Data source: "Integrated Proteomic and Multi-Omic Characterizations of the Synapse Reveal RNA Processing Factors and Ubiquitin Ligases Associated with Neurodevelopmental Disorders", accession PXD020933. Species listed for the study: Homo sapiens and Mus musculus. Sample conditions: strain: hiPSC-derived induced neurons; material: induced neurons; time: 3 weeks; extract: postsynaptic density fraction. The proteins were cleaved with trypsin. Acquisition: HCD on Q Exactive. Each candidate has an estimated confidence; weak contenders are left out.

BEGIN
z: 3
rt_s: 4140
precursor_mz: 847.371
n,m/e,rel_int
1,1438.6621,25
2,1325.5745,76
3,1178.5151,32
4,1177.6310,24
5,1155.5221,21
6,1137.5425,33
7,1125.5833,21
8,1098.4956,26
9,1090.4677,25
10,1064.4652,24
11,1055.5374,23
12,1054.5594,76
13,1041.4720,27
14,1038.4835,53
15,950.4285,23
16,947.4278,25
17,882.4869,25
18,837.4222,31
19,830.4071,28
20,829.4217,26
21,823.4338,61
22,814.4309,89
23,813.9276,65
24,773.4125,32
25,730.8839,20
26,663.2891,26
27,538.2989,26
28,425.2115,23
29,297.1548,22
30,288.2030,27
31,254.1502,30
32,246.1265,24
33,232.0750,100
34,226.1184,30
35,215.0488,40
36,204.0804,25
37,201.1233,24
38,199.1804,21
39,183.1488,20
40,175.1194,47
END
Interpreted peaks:
| m/z | ion |
|---|---|
| 232.0750 | b2 |
| 1325.5745 | y10 |
| 175.1194 | y1 |
| 1178.5151 | y9 |
| 1041.4720 | y16++ |
| 663.2891 | y10++ |
| 538.2989 | y4 |
| 1098.4956 | y17++ |
| 204.0804 | a2 |
| 1438.6621 | y11 |
| 947.4278 | y14++ |
| 1064.4652 | y8 |
| 950.4285 | y7 |
| 425.2115 | y3 |
Putative IDs:
1. AC[Carbamidomethyl]LNSTYEYIFNNC[Carbamidomethyl]HDLYSR | high
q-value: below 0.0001
Observed mass: 2539.091 Da